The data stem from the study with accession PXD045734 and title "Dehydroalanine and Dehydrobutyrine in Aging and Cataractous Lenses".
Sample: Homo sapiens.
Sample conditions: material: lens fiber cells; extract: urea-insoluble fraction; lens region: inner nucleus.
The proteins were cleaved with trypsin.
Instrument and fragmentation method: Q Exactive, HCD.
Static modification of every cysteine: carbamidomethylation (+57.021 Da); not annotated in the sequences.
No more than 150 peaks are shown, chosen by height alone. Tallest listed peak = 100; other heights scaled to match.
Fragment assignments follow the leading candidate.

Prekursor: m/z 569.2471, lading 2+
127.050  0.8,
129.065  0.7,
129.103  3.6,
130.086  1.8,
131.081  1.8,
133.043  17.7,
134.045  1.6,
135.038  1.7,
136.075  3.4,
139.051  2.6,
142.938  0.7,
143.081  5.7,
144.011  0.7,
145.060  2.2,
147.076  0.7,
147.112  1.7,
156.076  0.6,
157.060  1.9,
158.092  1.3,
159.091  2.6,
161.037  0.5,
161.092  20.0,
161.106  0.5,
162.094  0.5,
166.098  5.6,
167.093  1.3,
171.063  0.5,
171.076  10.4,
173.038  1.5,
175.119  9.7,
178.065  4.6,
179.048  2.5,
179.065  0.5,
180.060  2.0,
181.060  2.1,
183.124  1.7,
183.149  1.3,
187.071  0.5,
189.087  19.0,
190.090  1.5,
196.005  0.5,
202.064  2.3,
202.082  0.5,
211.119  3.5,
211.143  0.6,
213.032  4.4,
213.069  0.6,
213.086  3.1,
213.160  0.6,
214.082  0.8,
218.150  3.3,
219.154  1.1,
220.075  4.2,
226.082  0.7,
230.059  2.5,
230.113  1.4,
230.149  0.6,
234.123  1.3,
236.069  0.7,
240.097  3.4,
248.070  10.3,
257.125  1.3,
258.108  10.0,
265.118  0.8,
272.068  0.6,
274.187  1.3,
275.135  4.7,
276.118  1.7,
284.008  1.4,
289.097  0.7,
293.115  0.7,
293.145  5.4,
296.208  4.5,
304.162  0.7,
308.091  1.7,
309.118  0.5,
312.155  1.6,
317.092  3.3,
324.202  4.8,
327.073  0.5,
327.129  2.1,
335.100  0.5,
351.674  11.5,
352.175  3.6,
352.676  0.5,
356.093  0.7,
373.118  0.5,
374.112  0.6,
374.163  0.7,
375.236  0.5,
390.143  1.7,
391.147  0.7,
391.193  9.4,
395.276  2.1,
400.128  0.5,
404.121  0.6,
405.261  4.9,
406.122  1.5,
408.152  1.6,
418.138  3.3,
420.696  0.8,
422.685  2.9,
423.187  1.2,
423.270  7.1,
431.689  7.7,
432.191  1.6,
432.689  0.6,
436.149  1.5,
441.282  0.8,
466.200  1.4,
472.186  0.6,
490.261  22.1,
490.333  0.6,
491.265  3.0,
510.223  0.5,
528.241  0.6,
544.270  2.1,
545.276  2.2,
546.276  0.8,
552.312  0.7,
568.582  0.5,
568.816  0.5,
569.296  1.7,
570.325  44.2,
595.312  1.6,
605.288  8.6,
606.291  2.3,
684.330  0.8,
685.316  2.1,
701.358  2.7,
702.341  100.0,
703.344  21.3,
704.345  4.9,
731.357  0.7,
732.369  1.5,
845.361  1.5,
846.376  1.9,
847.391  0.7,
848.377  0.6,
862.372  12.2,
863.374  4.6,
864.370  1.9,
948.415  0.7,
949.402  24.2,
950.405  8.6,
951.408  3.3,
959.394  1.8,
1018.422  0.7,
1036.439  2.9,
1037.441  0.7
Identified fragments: 133.043 (a1), 134.045 (a1 13C), 158.092 (y1-NH3), 161.092 (int ST-CO), 162.094 (int ST-CO 13C), 171.076 (int ST-H2O), 175.119 (y1), 189.087 (int ST), 190.090 (int ST 13C), 213.086 (int PD), 220.075 (a2), 230.059 (b2-H2O), 248.070 (b2), 258.108 (int SST-H2O), 276.118 (int SST), 317.092 (b3-H2O), 335.100 (b3), 351.674 (y6++), 352.175 (y6++ 13C), 352.676 (y6++ 13C2), 375.236 (y3), 408.152 (a4), 418.138 (b4-H2O), 436.149 (b4), 490.261 (y4), 491.265 (y4 13C), 605.288 (y5), 606.291 (y5 13C), 684.330 (y6-H2O), 685.316 (y6-NH3), 702.341 (y6), 703.344 (y6 13C), 704.345 (y6 13C2)
Suggested sequence: CSSTPDN[+0.9840]LSR
Est. probability: 0.95
Modified residues: deamidation on N7
Protein match: Calmodulin-regulated spectrin-associated protein 1 (CAMSAP1, Q5T5Y3)
Position in protein: 1386-1395
Protein's organism: Homo sapiens